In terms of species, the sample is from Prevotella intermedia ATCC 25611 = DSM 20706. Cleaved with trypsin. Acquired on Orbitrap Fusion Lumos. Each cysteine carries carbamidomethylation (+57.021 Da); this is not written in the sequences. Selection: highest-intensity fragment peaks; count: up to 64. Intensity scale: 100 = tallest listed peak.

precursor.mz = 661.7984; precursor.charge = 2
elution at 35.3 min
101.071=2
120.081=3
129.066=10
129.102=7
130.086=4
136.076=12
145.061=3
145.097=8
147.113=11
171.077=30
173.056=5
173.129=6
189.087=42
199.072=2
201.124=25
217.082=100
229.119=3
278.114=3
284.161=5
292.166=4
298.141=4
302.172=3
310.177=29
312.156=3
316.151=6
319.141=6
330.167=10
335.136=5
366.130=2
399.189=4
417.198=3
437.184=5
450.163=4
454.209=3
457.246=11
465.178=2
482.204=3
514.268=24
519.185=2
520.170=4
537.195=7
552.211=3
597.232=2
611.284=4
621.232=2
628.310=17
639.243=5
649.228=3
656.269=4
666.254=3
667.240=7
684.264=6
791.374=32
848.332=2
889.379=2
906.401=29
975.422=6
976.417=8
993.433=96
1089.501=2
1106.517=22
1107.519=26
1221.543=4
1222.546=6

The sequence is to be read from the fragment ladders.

Precursor record: m/z 661.7984 | charge 2+ | neutral mass 1321.582 Da.

The y series is read from the C-terminus and starts from water plus a proton (19.018):
y1 147.113: +128.095 = K
y2 310.177: +163.064 = Y
y3 457.246: +147.069 = F
y4 514.268: +57.022 = G
y5 628.310: +114.042 = N
y6 791.374: +163.064 = Y
y7 906.401: +115.027 = D
y8 993.433: +87.032 = S
y9 1106.517: +113.084 = L/I
y10 1221.543: +115.026 = D
The whole peptide (MH+) lies 101.05 above the last y ion, matching T

Starting from a proton (1.007), the b series reads from the N-terminus:
b2 217.082: +216.075 = a gap that fits D + T, or E + S (order open)
b3 330.167: +113.085 = L/I
b4 417.198: +87.031 = S

Matched to TDISDYNGFYK, 1321.583 Da calc. Note that the steps do not separate L from I.

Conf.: very high, 99%
Matched peaks: b2 = 217.082, y8 = 993.433, a2 = 189.087, y6 = 791.374, y7 = 906.401, y2 = 310.177, y9+i = 1107.519, IS internal = 201.124, y4 = 514.268, y9 = 1106.517, y5 = 628.310, immonium Y = 136.076, y1 = 147.113, y3 = 457.246, b3 = 330.167, y1-H2O = 129.102, NGF internal = 319.141, y10+i = 1222.546, IS-CO internal = 173.129, DIS internal = 316.151, y8-H2O = 975.422, YNG internal = 335.136, DYNG internal = 450.163, y10 = 1221.543, y1-NH3 = 130.086, DIS-H2O internal = 298.141, b4-H2O = 399.189, y2-H2O = 292.166, immonium F = 120.081, DI internal = 229.119, b3-H2O = 312.156, YNGF internal = 482.204, YN internal = 278.114, b4 = 417.198, a3 = 302.172, SDY internal = 366.130, y7-NH3 = 889.379, y9-NH3 = 1089.501, b2-H2O = 199.072